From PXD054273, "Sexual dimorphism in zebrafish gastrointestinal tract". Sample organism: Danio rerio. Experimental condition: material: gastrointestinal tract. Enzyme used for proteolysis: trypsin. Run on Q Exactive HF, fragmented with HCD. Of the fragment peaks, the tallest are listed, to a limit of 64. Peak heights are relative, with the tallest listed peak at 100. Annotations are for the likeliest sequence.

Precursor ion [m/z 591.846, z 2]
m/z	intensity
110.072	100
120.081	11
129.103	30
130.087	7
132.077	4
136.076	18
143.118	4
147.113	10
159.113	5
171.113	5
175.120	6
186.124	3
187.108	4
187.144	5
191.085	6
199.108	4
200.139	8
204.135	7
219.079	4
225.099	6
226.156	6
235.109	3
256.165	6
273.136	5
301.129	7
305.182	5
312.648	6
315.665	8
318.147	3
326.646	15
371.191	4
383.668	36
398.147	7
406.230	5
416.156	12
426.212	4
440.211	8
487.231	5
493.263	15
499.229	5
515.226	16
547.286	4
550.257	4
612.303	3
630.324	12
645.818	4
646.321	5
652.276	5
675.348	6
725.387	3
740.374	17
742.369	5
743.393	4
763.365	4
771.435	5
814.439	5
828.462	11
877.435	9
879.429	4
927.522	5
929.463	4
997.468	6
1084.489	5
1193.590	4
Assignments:
  175.120 y1
  771.435 y7
  828.462 y8
  927.522 y9
  256.165 b3
  129.103 a2
Peptide call: GVVVGPILSDAR
Chance of being right: 0.90
Mods: none; Molecular formula: C52H91N15O16; Calculated mass: 1181.6768 Da; Share of listed intensity explained: 11%; Bond coverage: 4 of 11
Looks chimeric with: HYDVHNLYGLSHTKPTYDALHSTTGK [z=5] - y1 147.113, y2 204.135, b2 301.129, y3 305.182, y4 406.230, b3 416.156, y5 493.263, b4 515.226, y6 630.324, y8 814.439, y9 929.463